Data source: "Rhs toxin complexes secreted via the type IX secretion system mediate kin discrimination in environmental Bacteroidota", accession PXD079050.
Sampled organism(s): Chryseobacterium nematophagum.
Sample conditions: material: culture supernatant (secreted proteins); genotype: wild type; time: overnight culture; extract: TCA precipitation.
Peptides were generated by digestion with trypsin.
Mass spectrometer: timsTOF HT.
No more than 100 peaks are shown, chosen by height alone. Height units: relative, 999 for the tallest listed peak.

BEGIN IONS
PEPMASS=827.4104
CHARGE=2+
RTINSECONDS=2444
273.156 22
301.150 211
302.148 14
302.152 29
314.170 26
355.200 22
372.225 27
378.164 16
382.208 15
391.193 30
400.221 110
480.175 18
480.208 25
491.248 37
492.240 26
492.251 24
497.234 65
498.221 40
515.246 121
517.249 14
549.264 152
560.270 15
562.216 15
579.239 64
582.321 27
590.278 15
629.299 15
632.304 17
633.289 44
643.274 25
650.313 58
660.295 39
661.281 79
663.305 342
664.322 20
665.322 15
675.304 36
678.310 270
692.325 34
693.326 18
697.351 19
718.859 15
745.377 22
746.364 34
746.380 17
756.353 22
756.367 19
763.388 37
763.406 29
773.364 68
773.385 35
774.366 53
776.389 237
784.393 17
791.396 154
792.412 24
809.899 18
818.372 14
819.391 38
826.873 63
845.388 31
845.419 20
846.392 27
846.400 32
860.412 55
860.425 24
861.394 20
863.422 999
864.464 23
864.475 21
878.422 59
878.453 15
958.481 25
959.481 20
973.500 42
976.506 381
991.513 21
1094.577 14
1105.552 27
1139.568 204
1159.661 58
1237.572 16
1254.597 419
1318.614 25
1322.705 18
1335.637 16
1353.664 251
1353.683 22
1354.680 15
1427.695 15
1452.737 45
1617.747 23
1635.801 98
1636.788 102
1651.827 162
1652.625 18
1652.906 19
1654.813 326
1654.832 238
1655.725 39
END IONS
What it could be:
* SNVVDYISLNGTSER (prob. 99%)
Formula: C69H112N20O27; Mass error: +3.4 ppm; Backbone bonds with an ion: 11 of 14; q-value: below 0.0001; Organism: Chryseobacterium nematophagum
Explained peaks:
ion	m/z
a3	273.156
b3	301.150
b3 13C	302.152
int(VVD)	314.170
a4	372.225
int(VDY)	378.164
b4-H2O	382.208
y3	391.193
b4	400.221
int(VDYI)	491.248
y4	492.240
int(VDYI) 13C	492.251
b5-H2O	497.234
b5-NH3	498.221
b5	515.246
y5	549.264
a6	650.313
b6-H2O	660.295
b6-NH3	661.281
y6	663.305
b6	678.310
b7-H2O	773.385
y7	776.389
b7	791.396
y8-NH3	846.400
b8-H2O	860.412
b8-NH3	861.394
y8	863.422
b8	878.422
b9-H2O	973.500
y9	976.506
b9	991.513
b10	1105.552
y10	1139.568
y11-NH3	1237.572
y11	1254.597
y12	1353.664
y13	1452.737